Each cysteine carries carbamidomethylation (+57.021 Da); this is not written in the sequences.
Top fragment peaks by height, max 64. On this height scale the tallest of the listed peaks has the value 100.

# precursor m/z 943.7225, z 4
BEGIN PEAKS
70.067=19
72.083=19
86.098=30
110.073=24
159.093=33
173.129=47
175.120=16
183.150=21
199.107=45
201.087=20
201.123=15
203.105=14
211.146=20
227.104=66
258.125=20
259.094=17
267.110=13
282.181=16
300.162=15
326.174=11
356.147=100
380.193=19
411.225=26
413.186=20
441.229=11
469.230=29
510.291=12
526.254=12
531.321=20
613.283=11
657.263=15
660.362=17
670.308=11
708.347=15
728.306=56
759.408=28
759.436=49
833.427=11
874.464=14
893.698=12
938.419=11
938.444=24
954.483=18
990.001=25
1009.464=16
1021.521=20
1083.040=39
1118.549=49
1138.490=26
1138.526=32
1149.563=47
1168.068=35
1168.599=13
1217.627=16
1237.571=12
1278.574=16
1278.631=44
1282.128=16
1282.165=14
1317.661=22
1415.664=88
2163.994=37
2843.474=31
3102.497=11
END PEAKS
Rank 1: SLPEEIGSDPLAEVVAWALEHLHEQFDVETLAAR, probability 0.98
Molecular formula: C169H259N43O55 | Calculated monoisotopic mass: 3770.8792 Da | Precursor error: -4.8 ppm | Share of listed intensity explained: 67% | Bond coverage: 17 of 33 | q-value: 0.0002 | Neutral mass: 3770.861 Da
Annotation: Imm-P at 70.067, Imm-V at 72.083, Imm-L/I at 86.098, Imm-H at 110.073, Imm-W at 159.093, a2 at 173.129, y1 at 175.120, int. PE-CO at 199.107, int. AE at 201.087, b2 at 201.123, int. PE at 227.104, int. AW at 258.125, int. EE at 259.094, int. EH at 267.110, int. PLA at 282.181, y3-NH3 at 300.162, int. PEE at 356.147, int. LEH at 380.193, int. PLAE at 411.225, int. LPEE at 469.230, int. PLAEV at 510.291, y5 at 531.321, int. PEEIGS at 613.283, y6 at 660.362, y12^2 at 708.347, y7 at 759.436, y14^2 at 833.427, y8 at 874.464, y32^4 at 893.698, y16^2 at 954.483, y17^2 at 990.001, y9 at 1021.521, y18^2 at 1083.040, y19^2 at 1118.549, y21^2 at 1217.627, y11 at 1278.631, y22^2 at 1282.165, y23^2 at 1317.661, y12 at 1415.664

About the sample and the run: The material is from Streptomyces globisporus. Sample details: material: mycelium; setting: rhizosphere isolate of wild medicinal plants; medium: ISP-4 broth; time: 3 days growth; extract: intracellular proteins, tryptic digest. Proteolytic enzyme: trypsin. For these measurements the instrument was TripleTOF 5600.